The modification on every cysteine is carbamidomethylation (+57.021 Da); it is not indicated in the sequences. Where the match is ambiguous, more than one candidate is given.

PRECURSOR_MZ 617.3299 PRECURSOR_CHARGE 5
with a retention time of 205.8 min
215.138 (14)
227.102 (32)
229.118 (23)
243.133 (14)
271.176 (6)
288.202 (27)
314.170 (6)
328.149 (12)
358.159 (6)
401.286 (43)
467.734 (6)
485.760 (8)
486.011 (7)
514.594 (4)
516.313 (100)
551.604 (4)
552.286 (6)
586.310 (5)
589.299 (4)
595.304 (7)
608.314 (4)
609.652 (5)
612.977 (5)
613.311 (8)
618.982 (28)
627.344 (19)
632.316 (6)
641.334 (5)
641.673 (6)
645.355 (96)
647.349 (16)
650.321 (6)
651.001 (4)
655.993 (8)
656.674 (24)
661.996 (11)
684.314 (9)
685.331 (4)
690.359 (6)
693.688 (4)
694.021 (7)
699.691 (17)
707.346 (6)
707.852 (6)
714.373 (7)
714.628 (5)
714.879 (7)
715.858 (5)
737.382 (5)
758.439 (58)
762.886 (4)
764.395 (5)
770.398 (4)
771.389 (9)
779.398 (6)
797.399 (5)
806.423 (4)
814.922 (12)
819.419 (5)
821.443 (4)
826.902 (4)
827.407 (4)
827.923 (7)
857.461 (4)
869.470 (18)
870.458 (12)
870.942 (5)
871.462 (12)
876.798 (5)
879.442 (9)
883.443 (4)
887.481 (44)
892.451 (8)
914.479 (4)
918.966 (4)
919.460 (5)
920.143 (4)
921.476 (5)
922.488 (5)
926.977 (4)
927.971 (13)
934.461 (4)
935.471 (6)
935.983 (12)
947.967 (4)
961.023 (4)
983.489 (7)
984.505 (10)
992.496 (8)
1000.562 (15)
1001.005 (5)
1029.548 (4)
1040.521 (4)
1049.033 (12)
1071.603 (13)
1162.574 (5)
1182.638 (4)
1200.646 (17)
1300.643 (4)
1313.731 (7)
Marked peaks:
y2	288.202
y3	401.286
y4	516.313
y5	645.355
y6	758.439
y7	887.481
y8	1000.562
y9	1071.603
y10	1200.646
y11	1313.731
y16 2+	961.023
y17 2+	1029.548
y22 3+	876.798
b2	229.118
b10	1162.574
y2-NH3	271.176
y5-H2O	627.344
y7-H2O	869.470
y7-NH3	870.458
y10-H2O	1182.638
int TL	215.138
int PE	227.102
int EL	243.133
int IQ[Deamidated]A	314.170
int PET	328.149
int LED	358.159
int PETLNE	684.314
y7-NH3 isotope	871.462
Putative IDs: {"DLPETLNELHLDHNKIQ[Deamidated]AIELEDLLR": "highly likely"}
Calculated monoisotopic mass: 3081.5982 Da
Explained intensity: 56%
Bonds covered: 14 of 25
Observed mass: 3081.613 Da

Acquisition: The sample material stems from Homo sapiens. Conditions of this sample: material: saphenous vein tissue; clinical group: normal saphenous vein; extract: 4 M guanidine hydrochloride extract. Proteins were subjected to digestion with trypsin. Which fragmentation method? HCD.